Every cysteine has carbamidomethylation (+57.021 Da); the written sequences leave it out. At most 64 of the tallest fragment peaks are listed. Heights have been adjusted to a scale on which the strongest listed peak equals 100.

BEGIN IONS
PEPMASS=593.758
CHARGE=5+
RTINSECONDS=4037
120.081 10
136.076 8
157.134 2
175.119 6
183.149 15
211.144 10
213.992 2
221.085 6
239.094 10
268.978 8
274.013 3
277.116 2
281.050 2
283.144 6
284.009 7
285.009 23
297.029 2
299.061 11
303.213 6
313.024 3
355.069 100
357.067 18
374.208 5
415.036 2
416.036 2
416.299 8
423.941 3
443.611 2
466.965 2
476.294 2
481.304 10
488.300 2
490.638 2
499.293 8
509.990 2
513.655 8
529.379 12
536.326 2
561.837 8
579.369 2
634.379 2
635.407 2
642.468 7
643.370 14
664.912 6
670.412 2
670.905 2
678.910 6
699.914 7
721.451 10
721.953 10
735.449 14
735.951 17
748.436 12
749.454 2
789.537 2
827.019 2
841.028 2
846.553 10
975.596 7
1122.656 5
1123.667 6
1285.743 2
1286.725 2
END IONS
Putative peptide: RIFQERLKITALPLYFEGFLLIKR
Confidence: firm, 99%
Elemental formula: C143H230N36O32
Monoisotopic mass: 2963.7477 Da
Bonds covered: 14 of 23
From protein: Signal-transducing adaptor protein 1 (STAP1, Q9ULZ2)
Protein positions: 13-36
Protein's organism: Homo sapiens
Neutral mass: 2963.754 Da
Fragment ions: 120.081 -> F immonium, 136.076 -> Y immonium, 175.119 -> y1, 303.213 -> y2, 374.208 -> int. PLY, 416.299 -> y3, 488.300 -> y8++, 490.638 -> b12+++, 499.293 -> y12+++, 529.379 -> y4, 536.326 -> b8++, 561.837 -> y9++, 634.379 -> b10-H2O++, 642.468 -> y5, 643.370 -> y10++, 678.910 -> b11++, 699.914 -> y11++, 735.449 -> b12++, 735.951 -> b12++ isotope, 748.436 -> y12++, 789.537 -> y6, 846.553 -> y7, 975.596 -> y8, 1122.656 -> y9, 1123.667 -> y9 isotope, 1285.743 -> y10

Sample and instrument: The sample was obtained from Homo sapiens. Protein digestion was performed with trypsin. Fragmentation was done with HCD.